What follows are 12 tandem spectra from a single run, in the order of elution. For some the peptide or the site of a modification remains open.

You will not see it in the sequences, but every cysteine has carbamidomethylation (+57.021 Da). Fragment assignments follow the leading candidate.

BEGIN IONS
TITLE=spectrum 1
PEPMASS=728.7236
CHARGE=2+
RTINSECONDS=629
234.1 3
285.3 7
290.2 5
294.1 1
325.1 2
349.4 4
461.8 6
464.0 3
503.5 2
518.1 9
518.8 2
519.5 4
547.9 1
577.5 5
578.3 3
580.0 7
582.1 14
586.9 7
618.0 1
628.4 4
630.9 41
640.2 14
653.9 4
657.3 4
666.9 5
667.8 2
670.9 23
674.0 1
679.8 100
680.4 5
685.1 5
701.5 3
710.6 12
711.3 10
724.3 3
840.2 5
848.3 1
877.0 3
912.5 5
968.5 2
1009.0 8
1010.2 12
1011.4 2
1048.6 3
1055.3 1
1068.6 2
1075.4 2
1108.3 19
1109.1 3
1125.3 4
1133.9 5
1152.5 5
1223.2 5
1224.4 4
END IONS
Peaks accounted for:
| m/z | ion |
|---|---|
| 234.1 | y2 |
| 294.1 | b3-98 |
| 349.4 | y3 |
| 518.1 | b5-98 |
| 577.5 | y5 |
| 657.3 | y6-17 |
| 679.8 | parent-98^2+ |
| 685.1 | b6-98 |
| 1009.0 | b8 |
| 1010.2 | b9-98 |
| 1108.3 | b9 |
| 1109.1 | b9 13C |
| 1125.3 | b10-98 |
| 1152.5 | y10 |
| 1223.2 | b10 |
Proposed peptides:
1. S(+79.97)HSGS(+79.97)S(+79.97)PEVDSK (high)
2. S(+79.97)HS(+79.97)GSS(+79.97)PEVDSK (very low)
Modifications: phosphorylation on S1, phosphorylation on S5 and phosphorylation on S6

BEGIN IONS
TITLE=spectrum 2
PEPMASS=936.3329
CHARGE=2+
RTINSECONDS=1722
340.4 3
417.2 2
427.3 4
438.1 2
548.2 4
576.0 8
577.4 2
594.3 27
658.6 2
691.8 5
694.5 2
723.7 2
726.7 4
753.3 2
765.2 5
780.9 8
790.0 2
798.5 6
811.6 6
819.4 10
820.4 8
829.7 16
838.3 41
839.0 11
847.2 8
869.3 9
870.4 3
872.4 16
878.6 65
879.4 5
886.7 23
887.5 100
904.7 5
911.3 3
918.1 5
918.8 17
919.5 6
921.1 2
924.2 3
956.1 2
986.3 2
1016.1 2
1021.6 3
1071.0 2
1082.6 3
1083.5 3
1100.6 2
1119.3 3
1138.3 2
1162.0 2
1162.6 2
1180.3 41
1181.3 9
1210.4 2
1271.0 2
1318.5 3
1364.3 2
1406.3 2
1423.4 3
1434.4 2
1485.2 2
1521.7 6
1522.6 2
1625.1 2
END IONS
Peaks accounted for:
| m/z | ion |
|---|---|
| 417.2 | y3 |
| 427.3 | b4-98 |
| 438.1 | b3 |
| 548.2 | y4 |
| 576.0 | b9^2+ |
| 594.3 | b5-98 |
| 819.4 | y7 |
| 869.3 | b7-17 |
| 870.4 | b7-17 13C |
| 887.5 | parent-98^2+ |
| 1082.6 | y10-98 |
| 1162.6 | y10-18 |
| 1180.3 | y10 |
| 1181.3 | y10 13C |
| 1434.4 | y12 |
Proposed peptides:
1. RNS(+79.97)SS(+79.97)PPS(+79.97)PSSMNQR (moderate)

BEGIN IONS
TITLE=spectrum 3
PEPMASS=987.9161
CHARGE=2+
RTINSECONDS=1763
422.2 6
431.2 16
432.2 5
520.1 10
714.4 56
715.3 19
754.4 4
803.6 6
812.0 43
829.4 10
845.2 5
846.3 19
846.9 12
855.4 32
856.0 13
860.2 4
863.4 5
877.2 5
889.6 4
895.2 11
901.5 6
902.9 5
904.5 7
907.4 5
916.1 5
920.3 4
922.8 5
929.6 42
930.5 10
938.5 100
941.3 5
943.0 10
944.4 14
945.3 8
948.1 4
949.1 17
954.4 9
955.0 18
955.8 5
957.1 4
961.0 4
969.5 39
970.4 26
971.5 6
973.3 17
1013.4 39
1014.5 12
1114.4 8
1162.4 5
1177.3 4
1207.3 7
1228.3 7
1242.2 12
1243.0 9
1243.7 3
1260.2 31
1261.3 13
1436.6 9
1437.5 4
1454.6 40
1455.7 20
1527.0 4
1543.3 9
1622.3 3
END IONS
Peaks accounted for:
| m/z | ion |
|---|---|
| 422.2 | b5-98 |
| 431.2 | y4 |
| 432.2 | y4 13C |
| 520.1 | b5 |
| 714.4 | y7 |
| 715.3 | y7 13C |
| 812.0 | y16^2+ |
| 829.4 | y8 |
| 855.4 | y17^2+ |
| 860.2 | b8 |
| 863.4 | b9-98 |
| 895.2 | y18-18^2+ |
| 938.5 | parent-98^2+ |
| 944.4 | b9-17 |
| 945.3 | b9-17 13C |
| 1013.4 | y10 |
| 1014.5 | y10 13C |
| 1114.4 | y11 |
| 1162.4 | b12-98 |
| 1228.3 | y12 |
| 1242.2 | b12-18 |
| 1243.0 | b12-18 13C |
| 1260.2 | b12 |
| 1261.3 | b12 13C |
| 1436.6 | y14-18 |
| 1454.6 | y14 |
| 1455.7 | y14 13C |
| 1543.3 | b15 |
Proposed peptides:
1. S(+79.97)PSPAPENTPSDPADQGAR as its M+1 isotope (moderate)
2. SPS(+79.97)PAPENTPSDPADQGAR as its M+1 isotope (very low)

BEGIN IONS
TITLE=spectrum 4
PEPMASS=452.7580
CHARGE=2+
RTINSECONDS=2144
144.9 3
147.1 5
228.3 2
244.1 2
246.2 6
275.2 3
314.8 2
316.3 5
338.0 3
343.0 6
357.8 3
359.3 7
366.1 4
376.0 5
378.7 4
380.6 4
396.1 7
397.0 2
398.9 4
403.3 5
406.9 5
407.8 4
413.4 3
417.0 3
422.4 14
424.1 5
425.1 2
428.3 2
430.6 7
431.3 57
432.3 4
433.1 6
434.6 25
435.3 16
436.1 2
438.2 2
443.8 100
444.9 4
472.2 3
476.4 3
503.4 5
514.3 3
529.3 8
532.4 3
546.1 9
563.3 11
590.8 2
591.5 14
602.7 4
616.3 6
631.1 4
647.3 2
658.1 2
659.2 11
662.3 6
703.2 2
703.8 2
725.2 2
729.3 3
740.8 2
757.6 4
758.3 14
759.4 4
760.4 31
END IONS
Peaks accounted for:
| m/z | ion |
|---|---|
| 144.9 | b1 |
| 147.1 | y1 |
| 246.2 | y2 |
| 359.3 | y3 |
| 376.0 | b4 |
| 433.1 | b5 |
| 443.8 | parent-18^2+ |
| 472.2 | y4 |
| 529.3 | y5 |
| 546.1 | b6 |
| 616.3 | y6 |
| 659.2 | b7 |
| 758.3 | b8 |
| 759.4 | b8 13C |
| 760.4 | y8 |
Proposed peptides:
1. (+43.01)-TGSSGIIVK (high)
Modifications: carbamylation on the N-terminus
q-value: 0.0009

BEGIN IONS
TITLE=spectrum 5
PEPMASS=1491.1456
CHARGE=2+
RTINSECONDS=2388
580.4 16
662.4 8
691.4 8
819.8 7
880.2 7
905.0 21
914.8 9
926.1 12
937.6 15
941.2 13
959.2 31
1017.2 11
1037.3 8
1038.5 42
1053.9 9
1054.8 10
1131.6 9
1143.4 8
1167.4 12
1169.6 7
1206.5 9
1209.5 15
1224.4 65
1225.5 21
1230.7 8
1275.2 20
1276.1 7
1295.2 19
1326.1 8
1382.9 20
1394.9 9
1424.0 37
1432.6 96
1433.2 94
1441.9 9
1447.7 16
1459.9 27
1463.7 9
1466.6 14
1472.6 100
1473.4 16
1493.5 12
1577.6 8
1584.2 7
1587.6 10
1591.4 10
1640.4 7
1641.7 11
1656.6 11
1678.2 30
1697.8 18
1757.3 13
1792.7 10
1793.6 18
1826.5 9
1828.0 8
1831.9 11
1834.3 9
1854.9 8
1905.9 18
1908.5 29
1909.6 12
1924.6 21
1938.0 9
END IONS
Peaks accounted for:
| m/z | ion |
|---|---|
| 662.4 | y6 |
| 941.2 | b9-18 |
| 959.2 | b9 |
| 1038.5 | y10 |
| 1167.4 | y11 |
| 1169.6 | b11-18 |
| 1206.5 | y12-18 |
| 1224.4 | y12 |
| 1225.5 | y12 13C |
| 1326.1 | y25^2+ |
| 1441.9 | parent-98^2+ |
| 1493.5 | y15-98 |
| 1587.6 | b15-98 |
| 1591.4 | y15 |
| 1793.6 | y17 |
| 1908.5 | y18 |
| 1909.6 | y18 13C |
| 1924.6 | b18-18 |
Proposed peptides:
1. TDLTQGDEVIDTTS(+79.97)EAGETSSTSETTPK as its M+1 isotope (moderate)
2. TDLTQGDEVIDTT(+79.97)SEAGETSSTSETTPK as its M+1 isotope (very low)
3. TDLTQGDEVIDT(+79.97)TSEAGETSSTSETTPK as its M+1 isotope (very low)

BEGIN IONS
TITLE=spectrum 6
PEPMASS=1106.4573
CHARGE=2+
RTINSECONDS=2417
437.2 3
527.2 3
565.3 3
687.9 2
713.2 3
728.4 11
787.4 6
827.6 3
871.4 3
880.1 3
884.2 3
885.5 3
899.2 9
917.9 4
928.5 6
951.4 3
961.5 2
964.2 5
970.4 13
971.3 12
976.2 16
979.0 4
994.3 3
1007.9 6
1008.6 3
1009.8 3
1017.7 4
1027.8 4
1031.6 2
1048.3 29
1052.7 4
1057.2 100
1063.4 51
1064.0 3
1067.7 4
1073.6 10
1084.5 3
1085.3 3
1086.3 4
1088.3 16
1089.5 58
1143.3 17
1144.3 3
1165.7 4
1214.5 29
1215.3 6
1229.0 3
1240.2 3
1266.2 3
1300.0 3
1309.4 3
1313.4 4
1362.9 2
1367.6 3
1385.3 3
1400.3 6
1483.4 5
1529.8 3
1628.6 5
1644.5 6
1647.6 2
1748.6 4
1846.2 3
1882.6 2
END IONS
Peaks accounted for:
| m/z | ion |
|---|---|
| 565.3 | y5 |
| 713.2 | b8-98 |
| 728.4 | y6 |
| 880.1 | b9-18 |
| 884.2 | y8 |
| 899.2 | b10-98 |
| 970.4 | b11-98 |
| 979.0 | b10-18 |
| 1057.2 | parent-98^2+ |
| 1086.3 | y10 |
| 1143.3 | y11 |
| 1144.3 | y11 13C |
| 1214.5 | y12 |
| 1215.3 | y12 13C |
| 1240.2 | b13 |
| 1309.4 | b14-18 |
| 1313.4 | y13 |
| 1385.3 | b16-98 |
| 1483.4 | b16 |
| 1628.6 | b17-18 |
| 1644.5 | y16 |
| 1748.6 | b19-98 |
| 1882.6 | y18 |
Proposed peptides:
1. VSAAAS(+79.97)DESVAGDSGVYEASMK as its M+1 isotope (high)
2. VS(+79.97)AAASDESVAGDSGVYEASMK as its M+1 isotope (very low)
Modifications: phosphorylation on S6
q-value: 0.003

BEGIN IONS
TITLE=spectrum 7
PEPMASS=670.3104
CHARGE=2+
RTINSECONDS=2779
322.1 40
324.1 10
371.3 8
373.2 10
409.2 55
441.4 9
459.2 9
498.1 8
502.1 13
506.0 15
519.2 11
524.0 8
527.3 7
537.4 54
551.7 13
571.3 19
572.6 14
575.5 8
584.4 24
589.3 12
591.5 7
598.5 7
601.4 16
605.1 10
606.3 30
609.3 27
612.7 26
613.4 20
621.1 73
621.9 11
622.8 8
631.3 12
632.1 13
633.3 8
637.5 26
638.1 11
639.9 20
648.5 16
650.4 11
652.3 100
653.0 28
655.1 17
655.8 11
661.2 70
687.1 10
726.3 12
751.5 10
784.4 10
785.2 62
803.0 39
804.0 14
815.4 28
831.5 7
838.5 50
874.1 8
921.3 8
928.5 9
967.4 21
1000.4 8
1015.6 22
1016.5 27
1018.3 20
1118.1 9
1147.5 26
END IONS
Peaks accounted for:
| m/z | ion |
|---|---|
| 322.1 | y2 |
| 373.2 | b3 |
| 409.2 | y3 |
| 502.1 | b4 |
| 519.2 | y4-18 |
| 537.4 | y4 |
| 584.4 | y10^2+ |
| 589.3 | b5 |
| 650.4 | y5 |
| 661.2 | parent-18^2+ |
| 751.5 | y6 |
| 785.2 | b7-18 |
| 838.5 | y7 |
| 967.4 | y8 |
| 1000.4 | b9-18 |
| 1018.3 | b9 |
| 1147.5 | b10-18 |
Proposed peptides:
1. (+43.01)-EEAESTLQSFR (high)
Modifications: carbamylation on the N-terminus
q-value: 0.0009

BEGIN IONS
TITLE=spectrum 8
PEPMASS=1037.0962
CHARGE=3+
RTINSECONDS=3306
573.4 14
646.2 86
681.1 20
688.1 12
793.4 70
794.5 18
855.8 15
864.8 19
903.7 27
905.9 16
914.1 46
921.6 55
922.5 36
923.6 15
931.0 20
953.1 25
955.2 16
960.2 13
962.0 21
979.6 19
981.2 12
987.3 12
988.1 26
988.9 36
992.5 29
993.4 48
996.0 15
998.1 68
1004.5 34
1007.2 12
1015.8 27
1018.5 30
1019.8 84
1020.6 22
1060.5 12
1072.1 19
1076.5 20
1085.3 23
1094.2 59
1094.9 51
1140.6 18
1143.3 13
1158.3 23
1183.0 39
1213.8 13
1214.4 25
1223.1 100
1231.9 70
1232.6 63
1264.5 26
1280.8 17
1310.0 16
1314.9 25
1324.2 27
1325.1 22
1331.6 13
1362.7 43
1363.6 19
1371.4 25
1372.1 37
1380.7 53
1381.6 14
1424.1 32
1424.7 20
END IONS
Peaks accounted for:
| m/z | ion |
|---|---|
| 646.2 | y6 |
| 793.4 | y7 |
| 794.5 | y7 13C |
| 903.7 | y16^2+ |
| 921.6 | y8 |
| 922.5 | y8 13C |
| 987.3 | y17^2+ |
| 988.9 | b18-98^2+ |
| 1004.5 | parent-98^3+ |
| 1094.9 | b19^2+ |
| 1158.3 | b20^2+ |
| 1183.0 | b21-98^2+ |
| 1231.9 | b21^2+ or b22-98^2+ |
| 1264.5 | y11 |
| 1280.8 | b22^2+ |
| 1324.2 | b23^2+ |
| 1331.6 | b24-98^2+ |
| 1380.7 | b24^2+ |
| 1424.1 | b25^2+ |
Proposed peptides:
1. DT(+79.97)YSDRSGSSS(+79.97)PDSEITELKFPSISQD as its M+1 isotope (very low)
2. DTYS(+79.97)DRSGSSS(+79.97)PDSEITELKFPSISQD as its M+1 isotope (very low)
3. DTY(+79.97)SDRSGSSS(+79.97)PDSEITELKFPSISQD as its M+1 isotope (very low)
4. DTYSDRS(+79.97)GSSS(+79.97)PDSEITELKFPSISQD as its M+1 isotope (very low)

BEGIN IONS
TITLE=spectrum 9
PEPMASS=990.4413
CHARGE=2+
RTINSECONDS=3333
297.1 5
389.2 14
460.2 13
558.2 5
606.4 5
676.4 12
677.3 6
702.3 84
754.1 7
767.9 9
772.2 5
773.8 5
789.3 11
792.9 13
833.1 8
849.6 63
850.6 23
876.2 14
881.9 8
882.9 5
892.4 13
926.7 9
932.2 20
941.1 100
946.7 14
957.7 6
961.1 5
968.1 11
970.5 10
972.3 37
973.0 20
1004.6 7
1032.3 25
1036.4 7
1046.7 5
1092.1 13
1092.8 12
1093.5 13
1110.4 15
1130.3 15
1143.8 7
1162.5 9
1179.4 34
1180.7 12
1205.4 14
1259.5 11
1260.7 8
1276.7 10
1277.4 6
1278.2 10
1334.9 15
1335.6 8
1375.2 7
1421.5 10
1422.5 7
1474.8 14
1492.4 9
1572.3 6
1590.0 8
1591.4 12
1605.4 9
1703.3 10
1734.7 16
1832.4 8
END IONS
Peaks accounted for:
| m/z | ion |
|---|---|
| 297.1 | b3-98 |
| 389.2 | y3 |
| 460.2 | b4-98 |
| 558.2 | b4 |
| 676.4 | b6-98 |
| 677.3 | b6-98 13C |
| 702.3 | y6 |
| 789.3 | b7-98 |
| 792.9 | y13^2+ |
| 849.6 | y7 |
| 850.6 | y7 13C |
| 941.1 | parent-98^2+ |
| 1032.3 | b9-98 |
| 1130.3 | b9 |
| 1179.4 | b10-98 |
| 1205.4 | y10 |
| 1259.5 | b10-18 |
| 1260.7 | b10-18 13C |
| 1277.4 | b10 |
| 1421.5 | y12 |
| 1422.5 | y12 13C |
| 1734.7 | b15-98 |
Proposed peptides:
1. S(+79.97)INYSELDQFPSELEK as its M+1 isotope (very high)
Modifications: phosphorylation on S1
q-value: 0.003

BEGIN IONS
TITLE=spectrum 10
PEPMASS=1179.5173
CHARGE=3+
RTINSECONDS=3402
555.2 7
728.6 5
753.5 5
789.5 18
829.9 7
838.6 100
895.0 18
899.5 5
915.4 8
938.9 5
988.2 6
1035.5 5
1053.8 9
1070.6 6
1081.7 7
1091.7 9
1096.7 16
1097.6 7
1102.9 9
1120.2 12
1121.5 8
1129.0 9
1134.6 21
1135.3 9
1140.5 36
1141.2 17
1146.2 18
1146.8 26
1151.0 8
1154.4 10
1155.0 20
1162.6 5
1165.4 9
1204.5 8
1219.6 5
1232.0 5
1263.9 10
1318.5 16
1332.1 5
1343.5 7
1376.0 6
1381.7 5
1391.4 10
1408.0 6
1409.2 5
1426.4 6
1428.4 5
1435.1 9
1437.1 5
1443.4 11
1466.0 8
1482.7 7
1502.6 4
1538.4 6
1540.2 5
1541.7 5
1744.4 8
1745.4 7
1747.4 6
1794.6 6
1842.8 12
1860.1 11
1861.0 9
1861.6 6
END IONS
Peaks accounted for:
| m/z | ion |
|---|---|
| 789.5 | y14-98^2+ |
| 838.6 | y14^2+ |
| 895.0 | y15^2+ |
| 938.9 | y16-98^2+ |
| 988.2 | y16^2+ |
| 1140.5 | y29-18^3+ or y29-17^3+ |
| 1146.8 | parent-98^3+ |
| 1154.4 | y19^2+ |
| 1204.5 | y20^2+ |
| 1318.5 | y22^2+ |
| 1343.5 | b12 |
| 1426.4 | y24^2+ |
Proposed peptides:
1. VEMGTS(+79.97)SQNDVDMSWIPQETLNQINKAS(+79.97)PR as its M+1 isotope (very low)
2. VEMGTSS(+79.97)QNDVDMSWIPQETLNQINKAS(+79.97)PR as its M+1 isotope (very low)
3. VEMGT(+79.97)SSQNDVDMSWIPQETLNQINKAS(+79.97)PR as its M+1 isotope (very low)
4. VEMGTS(+79.97)SQNDVDMSWIPQET(+79.97)LNQINKASPR as its M+1 isotope (very low)

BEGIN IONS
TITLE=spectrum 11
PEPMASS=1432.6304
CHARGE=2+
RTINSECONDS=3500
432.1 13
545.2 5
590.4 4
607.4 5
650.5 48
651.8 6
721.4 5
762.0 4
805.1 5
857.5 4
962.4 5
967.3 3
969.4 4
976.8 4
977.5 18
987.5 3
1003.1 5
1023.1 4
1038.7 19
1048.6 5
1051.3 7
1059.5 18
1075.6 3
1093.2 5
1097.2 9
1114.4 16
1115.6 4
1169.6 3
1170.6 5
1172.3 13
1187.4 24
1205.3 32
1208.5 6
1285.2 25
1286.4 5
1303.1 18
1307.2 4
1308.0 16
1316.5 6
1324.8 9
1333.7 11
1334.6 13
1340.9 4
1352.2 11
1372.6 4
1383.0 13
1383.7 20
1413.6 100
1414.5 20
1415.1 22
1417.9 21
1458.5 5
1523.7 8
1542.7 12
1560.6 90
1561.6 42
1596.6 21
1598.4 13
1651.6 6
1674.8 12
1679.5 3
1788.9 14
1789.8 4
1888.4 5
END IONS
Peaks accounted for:
| m/z | ion |
|---|---|
| 650.5 | y6 |
| 967.3 | y9 |
| 977.5 | b9-98 |
| 1114.4 | y10 |
| 1115.6 | y10 13C |
| 1172.3 | b10-18 |
| 1205.3 | b11-98 |
| 1285.2 | b11-18 |
| 1303.1 | b11 |
| 1316.5 | y12 |
| 1352.2 | b12-98 |
| 1372.6 | y24-18^2+ |
| 1383.0 | parent-98^2+ |
| 1413.6 | y13 |
| 1414.5 | y13 13C |
| 1542.7 | y14-18 |
| 1560.6 | y14 |
| 1561.6 | y14 13C |
| 1651.6 | b15-98 |
| 1788.9 | y16 |
| 1789.8 | y16 13C |
Proposed peptides:
1. TS(+79.97)FDQDSDVDIFPSDFTSEPPALPR as its M+1 isotope (very low)
2. T(+79.97)SFDQDSDVDIFPSDFTSEPPALPR as its M+1 isotope (very low)
3. TSFDQDS(+79.97)DVDIFPSDFTSEPPALPR as its M+1 isotope (very low)

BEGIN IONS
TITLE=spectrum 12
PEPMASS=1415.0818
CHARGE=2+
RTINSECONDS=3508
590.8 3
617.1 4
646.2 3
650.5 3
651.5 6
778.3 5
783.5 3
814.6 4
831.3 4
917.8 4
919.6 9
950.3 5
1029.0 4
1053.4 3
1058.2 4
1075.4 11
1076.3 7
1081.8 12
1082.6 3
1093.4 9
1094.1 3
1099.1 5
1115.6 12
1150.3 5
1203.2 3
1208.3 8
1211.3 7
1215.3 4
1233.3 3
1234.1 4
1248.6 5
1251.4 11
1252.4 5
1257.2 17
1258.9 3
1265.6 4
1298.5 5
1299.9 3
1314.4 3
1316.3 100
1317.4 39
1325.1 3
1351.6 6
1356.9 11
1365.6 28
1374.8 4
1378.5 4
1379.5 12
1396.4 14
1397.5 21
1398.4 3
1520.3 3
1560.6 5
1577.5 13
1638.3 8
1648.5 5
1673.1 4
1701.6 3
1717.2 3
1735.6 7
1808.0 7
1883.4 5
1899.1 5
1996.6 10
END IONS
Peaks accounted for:
| m/z | ion |
|---|---|
| 646.2 | y5 |
| 1075.4 | b10-18 |
| 1093.4 | b10 |
| 1150.3 | y9 |
| 1233.3 | b12-18 |
| 1251.4 | b12 |
| 1252.4 | b12 13C |
| 1257.2 | y21^2+ |
| 1265.6 | y22-98^2+ |
| 1314.4 | y22^2+ |
| 1316.3 | y11-98 |
| 1365.6 | parent-98^2+ |
| 1396.4 | b13-18 or y11-18 |
| 1397.5 | b13-17 |
| 1398.4 | b13-17 13C |
| 1577.5 | y12 |
| 1648.5 | y13 |
| 1735.6 | y14 |
| 1996.6 | y16 |
Proposed peptides:
1. EADPSNFANFSAYPS(+79.97)EEDMIEWAK as its M+1 isotope (very high)
Modifications: phosphorylation on S15
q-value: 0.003

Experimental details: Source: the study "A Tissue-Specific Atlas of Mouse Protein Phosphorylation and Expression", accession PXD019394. Species sampled: Mus musculus. The sample: run type: fraction series; material: testis; extract: phosphopeptides, SCX-IMAC enrichment; fraction: 3. The digest was prepared with trypsin. For these measurements the instrument was LTQ Orbitrap and fragmentation was done by CID. Fragments were measured at unit resolution, so match them within 0.5 m/z.